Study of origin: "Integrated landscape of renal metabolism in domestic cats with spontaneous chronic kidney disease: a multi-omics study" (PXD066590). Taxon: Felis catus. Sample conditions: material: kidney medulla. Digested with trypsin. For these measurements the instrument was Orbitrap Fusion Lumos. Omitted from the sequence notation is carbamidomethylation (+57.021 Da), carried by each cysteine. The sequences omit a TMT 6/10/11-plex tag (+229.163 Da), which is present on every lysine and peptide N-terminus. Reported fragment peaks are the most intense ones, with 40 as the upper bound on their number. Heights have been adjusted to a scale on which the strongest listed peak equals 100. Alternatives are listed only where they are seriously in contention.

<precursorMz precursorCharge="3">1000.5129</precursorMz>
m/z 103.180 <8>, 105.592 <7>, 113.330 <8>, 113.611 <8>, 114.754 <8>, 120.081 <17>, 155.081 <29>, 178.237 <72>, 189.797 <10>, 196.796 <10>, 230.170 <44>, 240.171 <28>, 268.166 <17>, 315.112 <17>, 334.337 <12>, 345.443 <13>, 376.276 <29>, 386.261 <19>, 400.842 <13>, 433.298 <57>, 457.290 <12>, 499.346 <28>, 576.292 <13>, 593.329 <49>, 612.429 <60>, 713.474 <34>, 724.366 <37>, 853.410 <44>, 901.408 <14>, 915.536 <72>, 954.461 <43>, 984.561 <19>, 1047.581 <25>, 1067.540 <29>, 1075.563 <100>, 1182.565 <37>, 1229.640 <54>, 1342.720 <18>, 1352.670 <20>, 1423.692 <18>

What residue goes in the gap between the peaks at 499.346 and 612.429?
gap=113.083; residue=leucine or isoleucine (L/I); residue mass=113.084

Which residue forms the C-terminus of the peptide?
Lysine (K).

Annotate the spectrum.
376.276: y1 | 433.298: y2 | 593.329: y3 | 724.366: y4 | 853.410: y5 | 954.461: y6 | 1067.540: y7 | 1182.565: y8 | 1352.670: y10 | 1423.692: y11 | 386.261: b2 | 499.346: b3 | 612.429: b4 | 713.474: b5 | 915.536: b7 | 1075.563: b8 | 1229.640: b10 | 1342.720: b11 | 155.081: PG internal | 268.166: PGI internal | 315.112: CPG internal | 120.081: imm(F) | 230.170: whole tag

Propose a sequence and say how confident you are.
GVILTSDCPGIFSAGLDLTEMCGK (confidence 99%)